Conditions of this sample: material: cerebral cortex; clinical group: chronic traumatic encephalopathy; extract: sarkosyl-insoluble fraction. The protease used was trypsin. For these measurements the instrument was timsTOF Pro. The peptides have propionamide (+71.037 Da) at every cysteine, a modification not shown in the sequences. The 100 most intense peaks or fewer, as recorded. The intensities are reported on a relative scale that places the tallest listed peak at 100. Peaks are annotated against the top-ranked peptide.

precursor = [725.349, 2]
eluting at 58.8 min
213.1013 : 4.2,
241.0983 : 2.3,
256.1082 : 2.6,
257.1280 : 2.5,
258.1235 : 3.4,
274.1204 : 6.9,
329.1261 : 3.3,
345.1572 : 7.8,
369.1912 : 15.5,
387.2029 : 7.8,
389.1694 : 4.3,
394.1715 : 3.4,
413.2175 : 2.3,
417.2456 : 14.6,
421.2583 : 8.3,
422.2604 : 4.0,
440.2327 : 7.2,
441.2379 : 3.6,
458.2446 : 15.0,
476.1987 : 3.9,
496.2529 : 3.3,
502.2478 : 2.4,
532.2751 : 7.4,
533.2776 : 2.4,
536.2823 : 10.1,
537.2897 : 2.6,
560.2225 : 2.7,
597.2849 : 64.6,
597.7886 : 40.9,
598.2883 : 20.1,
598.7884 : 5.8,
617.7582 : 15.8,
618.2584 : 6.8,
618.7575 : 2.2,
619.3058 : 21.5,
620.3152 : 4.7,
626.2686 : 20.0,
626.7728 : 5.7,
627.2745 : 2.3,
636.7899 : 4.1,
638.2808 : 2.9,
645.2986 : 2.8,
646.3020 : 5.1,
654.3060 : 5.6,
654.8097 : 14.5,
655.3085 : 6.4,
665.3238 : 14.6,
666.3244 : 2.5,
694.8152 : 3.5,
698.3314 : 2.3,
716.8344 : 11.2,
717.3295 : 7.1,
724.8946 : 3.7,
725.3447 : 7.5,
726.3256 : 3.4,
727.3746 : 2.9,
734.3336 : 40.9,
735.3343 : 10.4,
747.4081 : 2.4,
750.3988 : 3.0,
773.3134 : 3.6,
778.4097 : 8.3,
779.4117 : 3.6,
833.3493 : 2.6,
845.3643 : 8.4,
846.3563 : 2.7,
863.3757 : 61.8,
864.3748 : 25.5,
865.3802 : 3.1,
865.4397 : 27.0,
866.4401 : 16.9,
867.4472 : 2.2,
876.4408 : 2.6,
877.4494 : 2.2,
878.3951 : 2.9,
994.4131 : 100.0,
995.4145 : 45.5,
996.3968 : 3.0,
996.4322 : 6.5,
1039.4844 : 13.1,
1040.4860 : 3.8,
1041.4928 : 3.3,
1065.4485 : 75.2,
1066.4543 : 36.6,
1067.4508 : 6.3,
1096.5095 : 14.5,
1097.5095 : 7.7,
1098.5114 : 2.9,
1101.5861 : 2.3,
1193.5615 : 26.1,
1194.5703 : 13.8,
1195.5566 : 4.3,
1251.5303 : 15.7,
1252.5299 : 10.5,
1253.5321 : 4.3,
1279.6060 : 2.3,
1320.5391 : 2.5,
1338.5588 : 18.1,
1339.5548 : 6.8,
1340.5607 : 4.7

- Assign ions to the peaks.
  421.26 [y3 +FVR] | 536.28 [y4 +D] | 665.32 [y5 +E] | 778.41 [y6 +L] | 865.44 [y7 +S] | 1039.48 [y8 +C] | 1096.51 [y9 +G] | 1193.56 [y10 +P] | 597.28 [y10++] | 654.31 [y11++ +N] | 645.30 [y11-H2O++] | 394.17 [b5-NH3] | 716.83 [prec-NH3++] | 725.34 [prec++] | 329.13 [int. PGC] | 422.26 [y3 isotope] | 537.29 [y4 isotope] | 597.79 [y10++ isotope] | 598.29 [y10++ 2nd isotope] | 598.79 [y10++ 3rd isotope] | 666.32 [y5 isotope] | 717.33 [prec-NH3++ isotope] | 779.41 [y6 isotope] | 866.44 [y7 isotope] | 867.45 [y7 2nd isotope] | 1040.49 [y8 isotope] | 1041.49 [y8 2nd isotope] | 1097.51 [y9 isotope] | 1098.51 [y9 2nd isotope] | 1194.57 [y10 isotope]

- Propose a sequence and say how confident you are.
  AANPGCSLEDFVR
Probability: 99%
Other contenders: none in contention
Probable co-eluting peptide: ISWAMEDSDLER (2+), giving 387.20 [b3] | 417.25 [y3] | 532.28 [y4] | 619.31 [y5] | 734.33 [y6] | 833.35 [b7] | 863.38 [y7] | 994.41 [y8] | 1065.45 [y9] | 1251.53 [y10] | 1338.56 [y11]